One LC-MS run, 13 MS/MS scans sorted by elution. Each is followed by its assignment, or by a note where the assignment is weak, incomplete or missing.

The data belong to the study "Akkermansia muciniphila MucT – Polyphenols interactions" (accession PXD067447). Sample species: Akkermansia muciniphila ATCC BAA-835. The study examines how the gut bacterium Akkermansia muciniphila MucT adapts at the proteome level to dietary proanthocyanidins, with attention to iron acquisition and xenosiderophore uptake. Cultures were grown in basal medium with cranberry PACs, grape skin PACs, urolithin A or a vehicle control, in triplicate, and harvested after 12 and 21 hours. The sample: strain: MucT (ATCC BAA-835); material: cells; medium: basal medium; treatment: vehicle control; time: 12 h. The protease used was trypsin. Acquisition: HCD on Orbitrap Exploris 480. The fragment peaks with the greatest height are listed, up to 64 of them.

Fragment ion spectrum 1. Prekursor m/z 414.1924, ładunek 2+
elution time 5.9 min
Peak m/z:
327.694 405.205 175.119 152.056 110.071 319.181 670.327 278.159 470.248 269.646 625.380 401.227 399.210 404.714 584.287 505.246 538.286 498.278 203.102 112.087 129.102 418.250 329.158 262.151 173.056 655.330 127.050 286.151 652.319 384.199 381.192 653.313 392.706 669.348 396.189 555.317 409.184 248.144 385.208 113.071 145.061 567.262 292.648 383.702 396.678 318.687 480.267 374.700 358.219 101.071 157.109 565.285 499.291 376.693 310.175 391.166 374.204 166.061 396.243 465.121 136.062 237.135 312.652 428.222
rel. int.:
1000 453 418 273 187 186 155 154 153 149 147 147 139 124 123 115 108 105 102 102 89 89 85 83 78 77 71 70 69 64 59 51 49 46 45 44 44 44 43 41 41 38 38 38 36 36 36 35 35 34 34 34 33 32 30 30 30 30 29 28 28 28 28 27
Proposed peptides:
  GDANAHSR 99%
Modifications: none
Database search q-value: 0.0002
Species: Akkermansia muciniphila
What each peak is:
y(1) +R	175.119
y(2) +S	262.151
y(3) +H	399.210
y(4) +A	470.248
y(5) +N	584.287
y(5)++	292.648
y(6) +A	655.330
b(2) +GD	173.056
y(1)-H2O	157.109
y(5)-NH3	567.262
a(2)	145.061
immonium H	110.071
immonium R-NH3	112.087
Likely interfering peptide: RGDVHSR, 2+, precursor 413.72. Ions: b(3) 329.158, y(4) 498.278, b(5) 565.285, b(6) 652.319, y(6) 670.327

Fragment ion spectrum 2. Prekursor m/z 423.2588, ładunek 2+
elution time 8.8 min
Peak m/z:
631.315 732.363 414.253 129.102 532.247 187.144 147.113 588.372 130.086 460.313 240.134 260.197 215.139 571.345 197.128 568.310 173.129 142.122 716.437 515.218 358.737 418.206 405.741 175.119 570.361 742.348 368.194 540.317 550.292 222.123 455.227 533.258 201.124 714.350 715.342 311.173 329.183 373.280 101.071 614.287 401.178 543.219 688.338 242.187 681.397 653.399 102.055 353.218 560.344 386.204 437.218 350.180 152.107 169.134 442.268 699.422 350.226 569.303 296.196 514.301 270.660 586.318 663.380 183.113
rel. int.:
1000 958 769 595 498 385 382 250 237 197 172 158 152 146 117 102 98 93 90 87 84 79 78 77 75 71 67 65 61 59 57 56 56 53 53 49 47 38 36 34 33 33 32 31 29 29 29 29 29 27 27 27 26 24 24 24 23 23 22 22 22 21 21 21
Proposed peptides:
  EKQSILK 99%
Modifications: none
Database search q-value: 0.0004
Species: Akkermansia muciniphila
What each peak is:
y(1) +K	147.113
y(2) +L	260.197
y(3) +I	373.280
y(4) +S	460.313
y(5) +Q	588.372
y(6)++ +K	358.737
b(3) +EKQ	386.204
b(5) +SI	586.318
y(1)-H2O	129.102
y(1)-NH3	130.086
y(2)-H2O	242.187
y(5)-H2O	570.361
y(5)-NH3	571.345
y(6)-NH3++	350.226
b(2)-H2O	240.134
b(3)-H2O	368.194
b(4)-H2O	455.227
b(5)-H2O	568.310
b(6)-H2O	681.397
a(1)	102.055
prec-H2O++	414.253
int. QSI-H2O	311.173
int. QSI	329.183
int. QSIL	442.268
immonium Q	101.071
Likely interfering peptide: ITVNNER, 2+, precursor 423.23. Ions: y(1) 175.119, b(2) 215.139, y(3) 418.206, y(4) 532.247, y(5) 631.315, y(6) 732.363

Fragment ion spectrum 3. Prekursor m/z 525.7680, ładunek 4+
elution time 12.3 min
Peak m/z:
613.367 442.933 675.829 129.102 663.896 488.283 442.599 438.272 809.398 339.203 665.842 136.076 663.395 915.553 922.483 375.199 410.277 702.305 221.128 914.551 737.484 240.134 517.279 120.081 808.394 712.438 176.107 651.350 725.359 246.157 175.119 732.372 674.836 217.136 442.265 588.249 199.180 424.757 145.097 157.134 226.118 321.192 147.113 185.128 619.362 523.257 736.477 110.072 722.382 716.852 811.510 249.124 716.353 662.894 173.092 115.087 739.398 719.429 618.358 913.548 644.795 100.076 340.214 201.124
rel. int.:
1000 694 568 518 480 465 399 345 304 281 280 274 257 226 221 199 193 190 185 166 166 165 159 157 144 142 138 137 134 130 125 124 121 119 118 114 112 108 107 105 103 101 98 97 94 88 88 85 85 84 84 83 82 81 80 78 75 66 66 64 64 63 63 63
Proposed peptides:
  SGKFESRKDAAGNTYLEAR 90%
Modifications: none
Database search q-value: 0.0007
Species: Akkermansia muciniphila
What each peak is:
y(1) +R	175.119
y(2) +A	246.157
y(3) +E	375.199
y(4) +L	488.283
y(5) +Y	651.350
b(13)++	674.836
b(14)++ +T	725.359
b(14)-H2O++	716.353
b(14)-NH3++	716.852
immonium F	120.081
immonium Y	136.076

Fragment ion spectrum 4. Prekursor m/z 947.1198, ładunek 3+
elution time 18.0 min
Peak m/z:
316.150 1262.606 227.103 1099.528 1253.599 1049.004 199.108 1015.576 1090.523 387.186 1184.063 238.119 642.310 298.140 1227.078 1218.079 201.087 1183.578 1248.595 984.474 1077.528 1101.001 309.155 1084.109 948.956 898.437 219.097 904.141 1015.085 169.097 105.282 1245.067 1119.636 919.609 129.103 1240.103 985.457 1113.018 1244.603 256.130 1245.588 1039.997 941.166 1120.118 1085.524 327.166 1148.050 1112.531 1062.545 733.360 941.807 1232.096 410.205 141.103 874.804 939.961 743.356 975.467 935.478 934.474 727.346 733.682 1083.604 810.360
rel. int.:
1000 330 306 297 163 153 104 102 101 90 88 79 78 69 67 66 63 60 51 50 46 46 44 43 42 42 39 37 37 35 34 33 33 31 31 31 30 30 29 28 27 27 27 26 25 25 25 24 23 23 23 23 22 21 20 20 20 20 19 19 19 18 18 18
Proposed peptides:
  VKWRYSNKSEETASETAETPASAPEA 90%
Modifications: none
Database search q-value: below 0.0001
Species: Akkermansia muciniphila
What each peak is:
y(2) +EA	219.097
y(3) +P	316.150
y(4) +A	387.186
y(7) +PAS	642.310
y(8) +T	743.356
b(15)++	898.437
b(16)++ +T	948.956
b(17)++ +A	984.474
b(18)++ +E	1049.004
b(19)++ +T	1099.528
b(20)++ +P	1148.050
b(21)++ +A	1183.578
b(22)++ +S	1227.078
b(23)++ +A	1262.606
y(2)-H2O	201.087
y(3)-H2O	298.140
b(16)-H2O++	939.961
b(17)-H2O++	975.467
b(18)-H2O++	1039.997
b(19)-H2O++	1090.523
b(22)-H2O++	1218.079
b(23)-H2O++	1253.599
int. PA-CO	141.103
int. PA	169.097
int. TP	199.108
int. PE	227.103
int. PAS-H2O	238.119
int. PAS	256.130
int. PASA	327.166

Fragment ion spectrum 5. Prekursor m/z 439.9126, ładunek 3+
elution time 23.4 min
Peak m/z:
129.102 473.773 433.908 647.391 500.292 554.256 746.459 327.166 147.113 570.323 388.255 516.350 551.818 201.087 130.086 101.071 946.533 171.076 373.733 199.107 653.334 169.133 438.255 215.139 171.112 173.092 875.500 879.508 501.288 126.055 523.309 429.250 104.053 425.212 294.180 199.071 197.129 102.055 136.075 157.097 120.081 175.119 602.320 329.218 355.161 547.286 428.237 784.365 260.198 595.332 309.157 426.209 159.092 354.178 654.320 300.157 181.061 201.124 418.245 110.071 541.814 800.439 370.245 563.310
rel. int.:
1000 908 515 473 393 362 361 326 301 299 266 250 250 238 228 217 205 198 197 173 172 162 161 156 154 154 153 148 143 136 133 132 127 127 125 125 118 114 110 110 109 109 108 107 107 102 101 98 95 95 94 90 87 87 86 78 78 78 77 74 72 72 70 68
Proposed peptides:
  QSGVAEVMKGALK 99%
Modifications: none
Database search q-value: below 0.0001
Species: Akkermansia muciniphila
What each peak is:
y(1) +K	147.113
y(2) +L	260.198
y(4) +GA	388.255
y(5) +K	516.350
y(6) +M	647.391
y(7) +V	746.459
y(7)++	373.733
y(8) +E	875.500
y(8)++	438.255
y(9) +A	946.533
y(9)++	473.773
y(10)++ +V	523.309
y(11)++ +G	551.818
y(12)++ +S	595.332
y(1)-H2O	129.102
y(1)-NH3	130.086
y(4)-H2O	370.245
y(8)-H2O++	429.250
b(2)-NH3	199.071
b(4)-H2O	354.178
b(4)-NH3	355.161
b(5)-H2O	425.212
b(6)-H2O	554.256
b(8)-H2O	784.365
a(1)	101.071
prec-H2O+++	433.908
int. GV	157.097
int. VA	171.112
int. AE-CO	173.092
int. AE	201.087
int. VAE	300.157
immonium E	102.055
immonium M	104.053

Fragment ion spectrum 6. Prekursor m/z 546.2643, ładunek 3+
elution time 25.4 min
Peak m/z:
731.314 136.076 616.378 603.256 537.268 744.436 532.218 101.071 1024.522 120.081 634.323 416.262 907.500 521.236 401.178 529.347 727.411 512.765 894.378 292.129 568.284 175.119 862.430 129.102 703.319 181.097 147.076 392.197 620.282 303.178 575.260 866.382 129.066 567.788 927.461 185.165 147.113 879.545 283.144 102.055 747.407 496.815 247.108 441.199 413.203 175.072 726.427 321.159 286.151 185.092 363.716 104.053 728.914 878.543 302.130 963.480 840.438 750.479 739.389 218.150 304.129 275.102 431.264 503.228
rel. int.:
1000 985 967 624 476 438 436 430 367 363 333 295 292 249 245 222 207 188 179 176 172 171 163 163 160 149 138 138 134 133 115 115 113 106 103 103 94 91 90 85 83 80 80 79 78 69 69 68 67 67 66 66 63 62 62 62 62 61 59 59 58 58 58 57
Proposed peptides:
  SSFYQPSTSYRWK 99%
Modifications: none
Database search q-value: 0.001
Species: Akkermansia muciniphila
What each peak is:
y(1) +K	147.113
y(5)	739.389
y(6) +T	840.438
y(7) +S	927.461
y(8) +P	1024.522
y(8)++	512.765
b(2) +SS	175.072
y(1)-H2O	129.102
y(9)-H2O++	567.788
y(9)-NH3++	568.284
b(3)-H2O	304.129
a(2)	147.076
immonium Q	101.071
immonium F	120.081
immonium Y	136.076
Likely interfering peptide: REDMAQYQSLIQR, 3+, precursor 546.61. Ions: y(1) 175.119, b(2) 286.151, y(2) 303.178, b(3) 401.178, y(3) 416.262, y(4) 529.347, b(4) 532.218, b(5) 603.256, y(5) 616.378, b(6) 731.314, y(6) 744.436, b(7) 894.378, y(7) 907.500

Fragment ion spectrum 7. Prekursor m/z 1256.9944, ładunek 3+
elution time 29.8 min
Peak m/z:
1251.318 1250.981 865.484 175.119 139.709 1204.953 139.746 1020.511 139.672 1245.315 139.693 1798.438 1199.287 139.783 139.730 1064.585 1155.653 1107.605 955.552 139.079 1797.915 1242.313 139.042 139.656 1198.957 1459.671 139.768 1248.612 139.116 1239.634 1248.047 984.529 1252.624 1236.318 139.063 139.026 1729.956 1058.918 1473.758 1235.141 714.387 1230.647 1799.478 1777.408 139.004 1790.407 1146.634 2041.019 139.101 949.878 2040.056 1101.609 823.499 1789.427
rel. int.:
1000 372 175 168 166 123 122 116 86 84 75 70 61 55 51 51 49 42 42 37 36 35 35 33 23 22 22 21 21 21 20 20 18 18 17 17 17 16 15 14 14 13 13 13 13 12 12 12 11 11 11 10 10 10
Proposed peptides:
  STMEEPTEGLRVELRPVDSGLAALHQEVQKHRR 60%
  none of these 40%
What each peak is:
y(1) +R	175.119
y(6)	823.499
y(15)	1729.956
y(15)++	865.484
y(20)++	1155.653
b(13)	1459.671
b(18)++	1020.511
b(27)++	1473.758
b(32)++	1797.915
y(20)-H2O++	1146.634
b(32)-NH3++	1789.427
prec-H2O+++	1250.981
prec-NH3+++	1251.318

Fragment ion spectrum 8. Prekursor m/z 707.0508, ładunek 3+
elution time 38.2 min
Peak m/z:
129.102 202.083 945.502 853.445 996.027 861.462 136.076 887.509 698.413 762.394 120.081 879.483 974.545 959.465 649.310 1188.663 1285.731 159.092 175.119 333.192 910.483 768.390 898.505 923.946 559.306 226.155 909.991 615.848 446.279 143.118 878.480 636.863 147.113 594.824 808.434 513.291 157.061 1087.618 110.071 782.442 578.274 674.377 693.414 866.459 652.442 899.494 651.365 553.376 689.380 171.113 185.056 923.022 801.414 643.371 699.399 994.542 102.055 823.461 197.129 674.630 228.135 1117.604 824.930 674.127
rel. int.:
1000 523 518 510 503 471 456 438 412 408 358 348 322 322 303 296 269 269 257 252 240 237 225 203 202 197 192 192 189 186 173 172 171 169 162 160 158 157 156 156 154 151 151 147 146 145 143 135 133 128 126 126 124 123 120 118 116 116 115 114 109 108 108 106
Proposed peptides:
  KTALGLAAETMRGASLMLER 90%
Modifications: none
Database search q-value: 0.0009
Species: Akkermansia muciniphila
What each peak is:
y(1) +R	175.119
y(14)++	768.390
y(15)++ +L	824.930
y(16)++ +G	853.445
y(17)++ +L	909.991
y(18)++ +A	945.502
y(19)++ +T	996.027
b(18)-H2O++	899.494
immonium E	102.055

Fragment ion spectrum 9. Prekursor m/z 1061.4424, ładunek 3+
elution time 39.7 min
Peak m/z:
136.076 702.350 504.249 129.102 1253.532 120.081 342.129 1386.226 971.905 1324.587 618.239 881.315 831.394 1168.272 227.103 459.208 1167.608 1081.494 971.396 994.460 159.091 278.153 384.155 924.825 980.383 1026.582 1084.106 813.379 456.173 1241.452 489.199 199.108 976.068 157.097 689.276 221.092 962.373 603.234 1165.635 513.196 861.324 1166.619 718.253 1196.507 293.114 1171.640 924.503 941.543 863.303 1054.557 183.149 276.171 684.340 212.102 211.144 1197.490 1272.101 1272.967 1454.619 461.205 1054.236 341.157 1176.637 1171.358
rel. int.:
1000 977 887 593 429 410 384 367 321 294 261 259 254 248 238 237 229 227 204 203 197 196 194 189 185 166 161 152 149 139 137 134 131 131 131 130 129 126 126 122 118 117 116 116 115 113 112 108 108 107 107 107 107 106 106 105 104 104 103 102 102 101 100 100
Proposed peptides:
  GVDSDEDYVFNPEDFEAGDSYEPTPEMK 99%
Modifications: none
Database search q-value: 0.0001
Species: Akkermansia muciniphila
What each peak is:
y(2) +MK	278.153
y(4) +PE	504.249
y(6) +PT	702.350
y(7) +E	831.394
y(8) +Y	994.460
y(9) +S	1081.494
y(10) +D	1196.507
y(11) +G	1253.532
y(12) +A	1324.587
y(17)++	971.396
b(2) +GV	157.097
b(6)	603.234
b(7) +D	718.253
b(8) +Y	881.315
b(9) +V	980.383
y(6)-H2O	684.340
y(7)-H2O	813.379
b(5)-H2O	456.173
b(8)-H2O	863.303
b(9)-H2O	962.373
a(2)	129.102
int. PT	199.108
int. NP	212.102
int. PE	227.103
int. YE	293.114
int. PED	342.129
int. PEDF	489.199
int. PEDFE	618.239
int. PEDFEA	689.276
immonium F	120.081
immonium Y	136.076
y(17)++ M+1	971.905

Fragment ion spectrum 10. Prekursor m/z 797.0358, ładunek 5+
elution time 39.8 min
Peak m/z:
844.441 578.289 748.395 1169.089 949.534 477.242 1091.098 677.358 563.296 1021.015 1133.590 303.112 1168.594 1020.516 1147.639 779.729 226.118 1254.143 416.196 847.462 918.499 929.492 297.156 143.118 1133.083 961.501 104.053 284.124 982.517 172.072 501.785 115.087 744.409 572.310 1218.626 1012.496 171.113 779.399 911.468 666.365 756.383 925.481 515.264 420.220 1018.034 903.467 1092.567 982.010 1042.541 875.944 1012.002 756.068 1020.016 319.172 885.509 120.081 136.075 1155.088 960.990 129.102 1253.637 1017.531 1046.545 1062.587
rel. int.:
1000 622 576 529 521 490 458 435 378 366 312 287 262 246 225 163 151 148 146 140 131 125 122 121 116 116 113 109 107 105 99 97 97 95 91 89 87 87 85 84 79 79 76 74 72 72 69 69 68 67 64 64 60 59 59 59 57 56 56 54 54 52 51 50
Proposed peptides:
  IYGLATLRQLRDQLAGQPEGIPCGVITDKPRYPWR 90%
Modifications: none
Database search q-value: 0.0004
What each peak is:
y(7)++	501.785
y(10)++ +ITD	666.365
y(12)++ +GV	744.409
y(14)++ +PC	844.441
y(14)+++	563.296
y(16)++ +GI	929.492
y(18)++ +PE	1042.541
b(16)++	885.509
b(17)++ +Q	949.534
b(19)++ +PE	1062.587
b(20)++ +G	1091.098
b(21)++ +I	1147.639
int. PEG	284.124
immonium Y	136.075
Likely interfering peptide: NGMLVAQDFFRKNGLEFAPQAVAVTGTGSR, 4+, precursor 796.17. Ions: b(2) 172.072, b(3) 303.112, y(3) 319.172, b(4) 416.196, y(4) 420.220, y(5) 477.242, b(5) 515.264, y(6) 578.289, y(7) 677.358, y(8) 748.395, y(9) 847.462, y(10) 918.499

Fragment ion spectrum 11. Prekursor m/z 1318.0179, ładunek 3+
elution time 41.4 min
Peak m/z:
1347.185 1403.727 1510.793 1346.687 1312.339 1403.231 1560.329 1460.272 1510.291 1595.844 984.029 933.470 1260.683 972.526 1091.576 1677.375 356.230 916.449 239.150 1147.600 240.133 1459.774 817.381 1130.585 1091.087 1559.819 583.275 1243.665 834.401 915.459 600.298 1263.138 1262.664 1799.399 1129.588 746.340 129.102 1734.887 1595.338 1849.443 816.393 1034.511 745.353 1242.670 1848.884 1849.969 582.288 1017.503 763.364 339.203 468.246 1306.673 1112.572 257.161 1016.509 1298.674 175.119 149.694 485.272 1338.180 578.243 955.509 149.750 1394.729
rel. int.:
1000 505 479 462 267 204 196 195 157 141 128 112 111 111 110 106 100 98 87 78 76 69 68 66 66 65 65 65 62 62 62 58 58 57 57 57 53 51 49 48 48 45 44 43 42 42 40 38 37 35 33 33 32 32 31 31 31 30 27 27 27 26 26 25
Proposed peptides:
  QKVEDYAVTILPAGGNDVDLYQRTFSVPPGFQSALR 90%
Modifications: none
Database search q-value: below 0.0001
Species: Akkermansia muciniphila
What each peak is:
y(1) +R	175.119
y(9)	972.526
y(17)++	984.029
y(19)++ +VD	1091.087
y(25)++	1346.687
y(26)++ +L	1403.231
y(27)++ +I	1459.774
y(28)++ +T	1510.291
y(29)++ +V	1559.819
y(30)++ +A	1595.338
b(2) +QK	257.161
b(3) +V	356.230
b(4) +E	485.272
b(5) +D	600.298
b(6) +Y	763.364
b(7) +A	834.401
b(8) +V	933.470
b(9) +T	1034.511
b(10) +I	1147.600
b(11) +L	1260.683
y(9)-NH3	955.509
b(2)-H2O	239.150
b(2)-NH3	240.133
b(3)-NH3	339.203
b(4)-NH3	468.246
b(5)-H2O	582.288
b(5)-NH3	583.275
b(6)-H2O	745.353
b(6)-NH3	746.340
b(7)-H2O	816.393
b(7)-NH3	817.381
b(8)-H2O	915.459
b(8)-NH3	916.449
b(9)-H2O	1016.509
b(10)-H2O	1129.588
b(11)-H2O	1242.670
b(11)-NH3	1243.665
prec-NH3+++	1312.339
b(9)-H2O M+1	1017.503
b(10)-H2O M+1	1130.585
y(25)++ M+1	1347.185
y(26)++ M+1	1403.727
y(27)++ M+1	1460.272
y(28)++ M+1	1510.793
y(29)++ M+1	1560.329
y(30)++ M+1	1595.844

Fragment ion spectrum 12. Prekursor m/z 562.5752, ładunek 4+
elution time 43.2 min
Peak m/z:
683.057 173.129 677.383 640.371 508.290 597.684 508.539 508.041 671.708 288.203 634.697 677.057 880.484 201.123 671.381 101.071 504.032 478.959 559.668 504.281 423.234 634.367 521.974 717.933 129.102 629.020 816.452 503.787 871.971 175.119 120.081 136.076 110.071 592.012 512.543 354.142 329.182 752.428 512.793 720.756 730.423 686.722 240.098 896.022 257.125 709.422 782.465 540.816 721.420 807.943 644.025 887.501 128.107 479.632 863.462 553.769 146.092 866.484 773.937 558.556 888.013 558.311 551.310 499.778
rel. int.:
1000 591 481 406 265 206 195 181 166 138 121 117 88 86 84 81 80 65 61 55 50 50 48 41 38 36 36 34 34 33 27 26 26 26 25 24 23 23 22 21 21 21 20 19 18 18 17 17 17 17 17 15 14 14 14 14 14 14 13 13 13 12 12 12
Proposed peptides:
  SIQQNLEHILSRIRAAELR 99%
Modifications: none
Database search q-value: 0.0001
Species: Akkermansia muciniphila
What each peak is:
y(1) +R	175.119
y(2) +L	288.203
y(12)++	717.933
y(12)+++	478.959
y(13)++ +E	782.465
y(13)+++	521.974
y(14)+++ +L	559.668
y(15)++ +N	896.022
y(15)+++	597.684
y(16)+++ +Q	640.371
y(17)+++ +Q	683.057
y(17)++++	512.543
y(18)+++ +I	720.756
y(18)++++	540.816
b(2) +SI	201.123
b(3) +Q	329.182
y(12)-NH3++	709.422
y(13)-NH3++	773.937
y(15)-NH3++	887.501
a(2)	173.129
prec-NH3++++	558.311
int. QQ	257.125
immonium Q	101.071
immonium H	110.071
y(17)++++ M+1	512.793

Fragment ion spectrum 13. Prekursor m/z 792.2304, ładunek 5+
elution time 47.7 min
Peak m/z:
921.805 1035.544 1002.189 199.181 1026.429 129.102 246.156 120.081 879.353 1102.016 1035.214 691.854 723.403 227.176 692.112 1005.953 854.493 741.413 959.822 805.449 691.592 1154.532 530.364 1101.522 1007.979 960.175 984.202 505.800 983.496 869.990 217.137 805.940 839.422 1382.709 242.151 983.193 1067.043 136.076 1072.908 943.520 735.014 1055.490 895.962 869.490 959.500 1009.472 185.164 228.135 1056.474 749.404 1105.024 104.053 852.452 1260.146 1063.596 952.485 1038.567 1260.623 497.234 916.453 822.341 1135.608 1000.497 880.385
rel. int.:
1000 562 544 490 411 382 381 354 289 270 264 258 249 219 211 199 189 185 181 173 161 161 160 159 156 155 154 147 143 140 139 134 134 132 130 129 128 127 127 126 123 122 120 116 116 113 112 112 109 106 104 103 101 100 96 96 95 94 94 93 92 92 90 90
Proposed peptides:
  LIEQASVIVGALPYLQAYRDKTFLIKFGGSAMDDAR 90%
Modifications: none
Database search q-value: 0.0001
Species: Akkermansia muciniphila
What each peak is:
y(2) +AR	246.156
y(8)	822.341
y(9) +G	879.353
y(10) +F	1026.429
y(11) +K	1154.532
y(24)+++	921.805
y(25)+++ +L	959.500
y(26)+++ +A	983.193
y(27)+++ +G	1002.189
y(28)+++ +V	1035.214
y(29)+++ +I	1072.908
b(2) +LI	227.176
b(7)	741.413
b(8) +I	854.493
b(7)-H2O	723.403
b(11)-H2O	1063.596
a(2)	199.181
int. VGA	228.135
int. LQ	242.151
immonium M	104.053
immonium F	120.081
immonium Y	136.076
y(28)+++ M+1	1035.544